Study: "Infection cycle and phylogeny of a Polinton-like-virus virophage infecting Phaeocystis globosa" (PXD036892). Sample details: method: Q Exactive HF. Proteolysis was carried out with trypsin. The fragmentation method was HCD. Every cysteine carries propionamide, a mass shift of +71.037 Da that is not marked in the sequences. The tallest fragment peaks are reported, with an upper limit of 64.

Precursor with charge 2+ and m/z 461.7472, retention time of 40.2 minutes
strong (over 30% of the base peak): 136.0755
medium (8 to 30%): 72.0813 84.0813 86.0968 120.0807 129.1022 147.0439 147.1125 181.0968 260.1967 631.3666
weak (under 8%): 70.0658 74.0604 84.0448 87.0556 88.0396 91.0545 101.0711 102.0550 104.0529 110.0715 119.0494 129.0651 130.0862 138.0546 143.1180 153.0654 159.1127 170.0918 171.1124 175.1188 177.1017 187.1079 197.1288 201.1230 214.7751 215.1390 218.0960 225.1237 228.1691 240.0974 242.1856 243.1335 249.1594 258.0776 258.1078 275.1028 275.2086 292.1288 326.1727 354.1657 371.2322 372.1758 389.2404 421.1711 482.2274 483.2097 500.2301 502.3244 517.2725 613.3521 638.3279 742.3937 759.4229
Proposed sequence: YQEIEIK
Estimated probability: 50%
Other candidates: YQELEIK, 50%
I/L variants: identical fragment masses.
Assignments, taking the likeliest candidate: Y immonium at 136.08 | L/I immonium at 86.10 | y1-H2O at 129.10 | y2 at 260.20 | y1 at 147.11 | K-NH3 immonium at 84.08 | y5 at 631.37 | internal EI at 243.13 | internal EIE at 372.18 | y1-NH3 at 130.09 | E immonium at 102.06 | b2 at 292.13 | internal EIE-H2O at 354.17 | E-H2O immonium at 84.04 | y6-NH3 at 742.39 | b2-NH3 at 275.10 | y4 at 502.32 | Q immonium at 101.07 | y3-H2O at 371.23 | internal EI-CO at 215.14 | y3 at 389.24 | y6 at 759.42 | y5-H2O at 613.35 | b3 at 421.17 | internal EI-H2O at 225.12 | internal QE-H2O at 240.10 | y2-H2O at 242.19 | internal QE at 258.11